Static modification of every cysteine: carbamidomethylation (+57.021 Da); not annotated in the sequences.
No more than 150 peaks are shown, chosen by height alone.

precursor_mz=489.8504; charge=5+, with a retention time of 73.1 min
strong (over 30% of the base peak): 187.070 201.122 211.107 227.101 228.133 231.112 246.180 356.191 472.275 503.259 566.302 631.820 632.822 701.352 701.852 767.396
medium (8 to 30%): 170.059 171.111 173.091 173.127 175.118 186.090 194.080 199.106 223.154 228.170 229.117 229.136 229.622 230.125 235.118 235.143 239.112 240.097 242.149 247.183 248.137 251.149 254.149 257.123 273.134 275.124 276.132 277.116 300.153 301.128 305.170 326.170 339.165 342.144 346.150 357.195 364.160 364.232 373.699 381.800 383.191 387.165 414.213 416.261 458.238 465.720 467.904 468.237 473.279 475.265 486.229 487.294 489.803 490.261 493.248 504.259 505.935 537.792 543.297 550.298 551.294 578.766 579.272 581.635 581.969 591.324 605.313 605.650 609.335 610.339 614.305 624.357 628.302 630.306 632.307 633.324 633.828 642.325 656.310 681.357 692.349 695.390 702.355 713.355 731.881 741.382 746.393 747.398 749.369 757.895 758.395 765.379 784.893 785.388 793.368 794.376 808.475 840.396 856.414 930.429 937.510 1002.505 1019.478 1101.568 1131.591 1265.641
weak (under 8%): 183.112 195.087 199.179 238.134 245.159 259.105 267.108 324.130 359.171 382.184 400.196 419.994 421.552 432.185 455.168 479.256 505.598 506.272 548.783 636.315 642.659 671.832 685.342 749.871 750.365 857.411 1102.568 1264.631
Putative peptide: VQQFEADLLHYVQQHHPEVK (0.99)
Formula: C111H165N31O32 | Calculated monoisotopic mass: 2444.2237 Da | Error: -3.3 ppm | Share of listed intensity explained: 45% | Cleavages seen: 15 of 19 | Protein match: ATP synthase subunit alpha (atpA, A0A0K2G725) | Location: 453-472 | Taxon: Nitrospira moscoviensis | Measured neutral mass: 2444.216 Da | Order not shown by the fragments: V1-Q2, P17-E18, V19-K20
Labelled peaks: y2 246.180, y4 472.275, y5 609.335, y5++ 305.170, y6 746.393, y6++ 373.699, y8 1002.505, y9 1101.568, y9++ 551.294, y10 1264.631, y11++ 701.352, y11+++ 467.904, y12++ 757.895, y12+++ 505.598, y13+++ 543.297, y14+++ 581.635, y15+++ 605.313, b2 228.133, b3 356.191, b4 503.259, b5 632.307, y2-H2O 228.170, y5-H2O 591.324, y8-NH3++ 493.248, y11-H2O++ 692.349, b2-NH3 211.107, b3-NH3 339.165, b4-NH3 486.229, b12-H2O++ 713.355, a4 475.265, int ADL 300.153, int PEV 326.170, int HPE-H2O 346.150, int HPE 364.160, int LLH 364.232, int HYV 400.196, int LHY 414.213, int DLLH 479.256, b2 isotope 229.136, y2 isotope 247.183, b3 isotope 357.195, y11+++ isotope 468.237, y4 isotope 473.279, b4 isotope 504.259, y12+++ isotope 505.935, y12+++ 2nd isotope 506.272, y14+++ isotope 581.969, y15+++ isotope 605.650, y5 isotope 610.339, y11++ isotope 701.852, y11++ 2nd isotope 702.355, y6 isotope 747.398, y12++ isotope 758.395, y9 isotope 1102.568, y10 isotope 1265.641

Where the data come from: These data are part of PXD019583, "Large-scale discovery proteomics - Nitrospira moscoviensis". The sample material stems from Nitrospira moscoviensis. The sample: run type: fraction series; strain: M-1; genome: NZ_CP011801.1; material: cells; medium: NOB mineral salts medium with nitrite; setting: membrane bioreactor, steady state; extract: soluble protein fraction, high pH reversed-phase fractionated; fraction: high pH fraction 6. Protein cleavage by trypsin. Measurements were performed with Q Exactive as the instrument.